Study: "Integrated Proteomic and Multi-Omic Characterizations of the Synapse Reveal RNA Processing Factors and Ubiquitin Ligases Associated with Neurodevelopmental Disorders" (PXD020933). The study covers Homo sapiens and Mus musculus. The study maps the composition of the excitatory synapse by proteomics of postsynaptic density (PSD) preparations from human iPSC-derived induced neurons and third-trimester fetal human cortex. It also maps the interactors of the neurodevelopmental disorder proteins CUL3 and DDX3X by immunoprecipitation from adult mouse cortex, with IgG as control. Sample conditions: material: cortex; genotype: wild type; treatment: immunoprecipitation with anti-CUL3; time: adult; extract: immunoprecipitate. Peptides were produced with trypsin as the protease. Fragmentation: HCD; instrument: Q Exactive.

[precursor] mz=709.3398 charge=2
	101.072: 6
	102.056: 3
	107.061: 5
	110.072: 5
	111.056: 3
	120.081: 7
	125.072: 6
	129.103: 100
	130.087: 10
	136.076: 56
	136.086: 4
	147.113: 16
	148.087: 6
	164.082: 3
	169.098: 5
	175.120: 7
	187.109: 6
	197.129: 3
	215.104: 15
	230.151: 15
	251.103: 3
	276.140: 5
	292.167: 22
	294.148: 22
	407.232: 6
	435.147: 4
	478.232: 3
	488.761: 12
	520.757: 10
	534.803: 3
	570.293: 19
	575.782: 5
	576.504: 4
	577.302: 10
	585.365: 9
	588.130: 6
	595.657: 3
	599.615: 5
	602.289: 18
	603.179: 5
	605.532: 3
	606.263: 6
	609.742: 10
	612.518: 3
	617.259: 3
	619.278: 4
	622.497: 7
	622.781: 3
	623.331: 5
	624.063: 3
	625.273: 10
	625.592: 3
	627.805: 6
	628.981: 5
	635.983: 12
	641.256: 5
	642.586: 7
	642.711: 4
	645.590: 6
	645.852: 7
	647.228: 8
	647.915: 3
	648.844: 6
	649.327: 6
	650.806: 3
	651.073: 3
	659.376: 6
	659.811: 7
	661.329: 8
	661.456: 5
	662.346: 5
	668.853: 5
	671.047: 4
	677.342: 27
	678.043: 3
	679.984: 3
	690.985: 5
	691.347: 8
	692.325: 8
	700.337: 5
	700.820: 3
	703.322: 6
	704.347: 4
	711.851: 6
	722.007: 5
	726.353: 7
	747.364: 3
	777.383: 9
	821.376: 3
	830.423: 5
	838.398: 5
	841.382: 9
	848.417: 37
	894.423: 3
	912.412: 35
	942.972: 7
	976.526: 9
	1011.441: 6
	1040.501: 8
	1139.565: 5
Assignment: VDYKADEW[Trp->Kynurenin]LM[Oxidation]K
Match confidence: 90%
Monoisotopic mass: 1416.6595 Da; Precursor error: +3.9 ppm; Share of listed intensity explained: 58%; Backbone bonds with an ion: 10 of 10
Interpreted peaks: y(1) 147.113; y(2) 294.148; y(3) 407.232; y(5) 726.353; y(6) 841.382; y(7) 912.412; y(8) 1040.501; y(8)^2+ 520.757; y(9)^2+ 602.289; y(10)^2+ 659.811; b(2) 215.104; b(5) 577.302; b(6) 692.325; b(7) 821.376; b(8) 1011.441; y(1)-18 129.103; y(1)-17 130.087; y(2)-64 230.151; y(2)-18 276.140; y(6)-64 777.383; y(7)-64 848.417; y(8)-64^2+ 488.761; y(9)-64^2+ 570.293; y(10)-64^2+ 627.805; y(10)-18^2+ 650.806; a(2) 187.109; prec-64^2+ 677.342; prec-18^2+ 700.337; prec-17^2+ 700.820; internal DYKA 478.232; immonium E 102.056; immonium Y 136.076